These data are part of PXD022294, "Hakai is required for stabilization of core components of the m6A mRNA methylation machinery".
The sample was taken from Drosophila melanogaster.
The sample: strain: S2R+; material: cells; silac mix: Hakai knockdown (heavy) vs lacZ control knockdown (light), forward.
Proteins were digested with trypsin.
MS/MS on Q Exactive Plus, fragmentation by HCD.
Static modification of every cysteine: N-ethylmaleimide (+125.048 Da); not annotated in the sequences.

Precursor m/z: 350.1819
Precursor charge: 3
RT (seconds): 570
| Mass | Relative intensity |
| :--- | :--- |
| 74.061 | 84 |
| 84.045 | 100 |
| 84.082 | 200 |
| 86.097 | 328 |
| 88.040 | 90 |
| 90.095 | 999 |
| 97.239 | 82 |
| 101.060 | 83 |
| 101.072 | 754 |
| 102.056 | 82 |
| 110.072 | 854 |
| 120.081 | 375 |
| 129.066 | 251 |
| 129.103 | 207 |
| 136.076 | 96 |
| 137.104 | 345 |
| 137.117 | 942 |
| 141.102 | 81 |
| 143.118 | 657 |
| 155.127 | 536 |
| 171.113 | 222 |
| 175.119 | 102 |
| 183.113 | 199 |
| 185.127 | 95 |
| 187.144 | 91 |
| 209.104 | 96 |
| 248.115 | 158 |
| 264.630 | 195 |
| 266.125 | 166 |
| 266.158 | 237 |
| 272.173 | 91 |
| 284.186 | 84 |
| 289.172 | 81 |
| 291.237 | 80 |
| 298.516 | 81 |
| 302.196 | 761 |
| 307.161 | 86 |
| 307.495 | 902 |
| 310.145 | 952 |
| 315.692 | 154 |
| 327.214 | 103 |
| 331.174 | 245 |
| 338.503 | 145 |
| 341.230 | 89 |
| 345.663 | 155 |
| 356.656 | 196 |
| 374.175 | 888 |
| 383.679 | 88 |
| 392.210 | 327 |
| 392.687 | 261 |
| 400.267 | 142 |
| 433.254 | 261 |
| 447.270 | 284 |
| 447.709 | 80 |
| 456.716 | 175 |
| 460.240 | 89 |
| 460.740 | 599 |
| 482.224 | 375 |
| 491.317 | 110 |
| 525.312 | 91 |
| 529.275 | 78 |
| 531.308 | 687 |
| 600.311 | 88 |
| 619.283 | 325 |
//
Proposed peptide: GAHAR(+10)EDFK(+8)
Conf.: probable
Close rivals: none close
Precursor mass error: +2.1 ppm | Matched intensity: 49% | Protein's organism: Drosophila melanogaster | Neutral mass: 1047.524 Da
Explained peaks: 84.045 -> Imm-E-H2O, 88.040 -> Imm-D, 101.072 -> a2, 102.056 -> Imm-E, 110.072 -> Imm-H, 120.081 -> Imm-F, 129.066 -> b2, 137.117 -> y1-H2O, 155.127 -> y1, 248.115 -> b3-H2O, 264.630 -> y4-H2O(2+), 266.125 -> b3, 284.186 -> y2-H2O, 302.196 -> y2, 307.495 -> y7(3+), 331.174 -> y8(3+), 374.175 -> b7(2+), 392.210 -> y6(2+), 447.709 -> b8(2+), 460.740 -> y7(2+), 482.224 -> internal AR(+10)ED